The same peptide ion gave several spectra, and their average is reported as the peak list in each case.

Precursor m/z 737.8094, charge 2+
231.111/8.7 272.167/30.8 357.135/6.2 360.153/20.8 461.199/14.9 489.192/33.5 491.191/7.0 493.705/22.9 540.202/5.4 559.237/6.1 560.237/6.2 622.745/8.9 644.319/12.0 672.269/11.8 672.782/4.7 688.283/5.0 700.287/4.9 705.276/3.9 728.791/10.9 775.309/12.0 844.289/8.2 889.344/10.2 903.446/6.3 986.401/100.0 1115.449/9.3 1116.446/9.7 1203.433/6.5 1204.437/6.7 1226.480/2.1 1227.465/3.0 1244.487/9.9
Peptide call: MVEEPNSEGDDPR (99%)
PTMs: none; Chemical formula: C58H91N17O26S; Share of listed intensity explained: 85%
Peak identities: {"y2 +PR": 272.167, "y5 +GDD": 559.237, "y6 +E": 688.283, "y7 +S": 775.309, "y8 +N": 889.344, "y9 +P": 986.401, "y9²⁺": 493.705, "y10 +E": 1115.449, "y11 +E": 1244.487, "y11²⁺": 622.745, "y12²⁺ +V": 672.269, "b2 +MV": 231.111, "b3 +E": 360.153, "b4 +E": 489.192, "b6 +PN": 700.287, "b11": 1203.433, "y11-H2O": 1226.480, "y11-NH3": 1227.465, "a4": 461.199, "p-H2O²⁺": 728.791, "y10+i": 1116.446, "b11+i": 1204.437}

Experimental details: In terms of species, the sample is from Zea mays. Fragmentation: CID.